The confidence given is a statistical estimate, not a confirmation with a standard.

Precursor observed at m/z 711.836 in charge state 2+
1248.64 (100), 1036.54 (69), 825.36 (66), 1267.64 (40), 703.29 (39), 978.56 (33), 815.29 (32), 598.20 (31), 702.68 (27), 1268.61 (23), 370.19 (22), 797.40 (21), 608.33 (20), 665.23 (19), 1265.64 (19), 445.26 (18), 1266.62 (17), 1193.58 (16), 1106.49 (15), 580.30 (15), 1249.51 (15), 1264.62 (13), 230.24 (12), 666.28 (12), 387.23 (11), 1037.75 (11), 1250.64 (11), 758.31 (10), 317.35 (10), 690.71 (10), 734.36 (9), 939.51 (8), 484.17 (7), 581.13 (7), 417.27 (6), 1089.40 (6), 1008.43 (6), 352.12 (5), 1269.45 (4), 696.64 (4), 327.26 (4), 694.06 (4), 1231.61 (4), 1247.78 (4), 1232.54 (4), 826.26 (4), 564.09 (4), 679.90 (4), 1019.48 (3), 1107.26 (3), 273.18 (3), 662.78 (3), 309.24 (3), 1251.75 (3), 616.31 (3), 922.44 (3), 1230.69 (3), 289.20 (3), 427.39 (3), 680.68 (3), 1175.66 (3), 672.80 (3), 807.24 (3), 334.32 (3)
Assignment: (tmt)-SQYGC(cam)PNPDR
Conf.: firm
Formula: C56[13C]4H92N17[15N]O20S | Bonds covered: 8 of 9 | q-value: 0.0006 | Neutral mass: 1421.657 Da | Residues the ladder does not order: P8-D9
Peak annotations:
y(3) 387.23
y(5) 598.20
y(6) 758.31
y(7) 815.29
y(8) 978.56
y(9) 1106.49
b(1) 317.35
b(2) 445.26
b(3) 608.33
b(4) 665.23
b(5) 825.36
b(6) 922.44
b(7) 1036.54
b(9) 1248.64
y(2)-NH3 273.18
y(3)-NH3 370.19
y(4)-NH3 484.17
y(9)-NH3 1089.40
b(2)-H2O 427.39
b(5)-H2O 807.24
b(7)-NH3 1019.48
b(9)-H2O 1230.69
b(9)-NH3 1231.61
a(1) 289.20
a(2) 417.27
a(7) 1008.43
a(3) or y(5)-H2O 580.30
y(7)-H2O or a(5) 797.40
precursor-H2O^2 702.68
b(5)+i 826.26
b(9)-NH3+i 1232.54
b(9)+i 1249.51

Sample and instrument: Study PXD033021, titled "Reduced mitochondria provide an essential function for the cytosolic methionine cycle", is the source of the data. The biological material was derived from Paratrimastix pyriformis. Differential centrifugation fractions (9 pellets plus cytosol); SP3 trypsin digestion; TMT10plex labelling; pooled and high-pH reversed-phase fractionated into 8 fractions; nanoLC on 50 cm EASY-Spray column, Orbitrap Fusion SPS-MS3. Sample conditions: material: cells; tmt channels: differential centrifugation subcellular fractions (LOPIT). Protease for the digest: trypsin. Tandem mass spectra were obtained on Orbitrap Fusion by means of CID fragmentation. Fragments were measured at unit resolution, so match them within 0.5 m/z.